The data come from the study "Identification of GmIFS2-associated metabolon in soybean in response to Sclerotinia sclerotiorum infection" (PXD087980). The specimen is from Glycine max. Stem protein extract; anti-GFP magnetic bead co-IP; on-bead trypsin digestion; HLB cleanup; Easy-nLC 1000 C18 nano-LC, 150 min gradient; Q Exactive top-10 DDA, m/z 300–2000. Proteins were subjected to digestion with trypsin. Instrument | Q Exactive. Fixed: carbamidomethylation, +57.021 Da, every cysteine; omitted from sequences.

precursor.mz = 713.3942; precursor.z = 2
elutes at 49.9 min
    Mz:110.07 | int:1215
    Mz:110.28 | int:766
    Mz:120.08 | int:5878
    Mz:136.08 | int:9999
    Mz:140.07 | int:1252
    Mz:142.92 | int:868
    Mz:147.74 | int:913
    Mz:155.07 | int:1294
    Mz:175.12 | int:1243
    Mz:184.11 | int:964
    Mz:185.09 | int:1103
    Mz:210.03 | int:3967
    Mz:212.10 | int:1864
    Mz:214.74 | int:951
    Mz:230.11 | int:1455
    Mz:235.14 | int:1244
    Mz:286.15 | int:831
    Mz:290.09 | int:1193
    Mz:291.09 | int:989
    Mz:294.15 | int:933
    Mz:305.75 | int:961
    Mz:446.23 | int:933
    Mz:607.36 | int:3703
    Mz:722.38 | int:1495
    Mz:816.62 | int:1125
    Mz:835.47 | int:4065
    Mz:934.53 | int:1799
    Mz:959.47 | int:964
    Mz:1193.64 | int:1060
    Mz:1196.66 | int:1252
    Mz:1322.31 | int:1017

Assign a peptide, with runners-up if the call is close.
* QTVYVIDFLTAR (99%)

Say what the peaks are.
F immonium	120.08
Y immonium	136.08
y1	175.12
b2-H2O	212.10
b2	230.11
y5	607.36
y6	722.38
y7	835.47
y8	934.53
y10	1196.66

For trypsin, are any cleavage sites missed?
It has none.

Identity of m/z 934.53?
m/z 934.53 = y8; the last 8 residues (VIDFLTAR), charge 1+.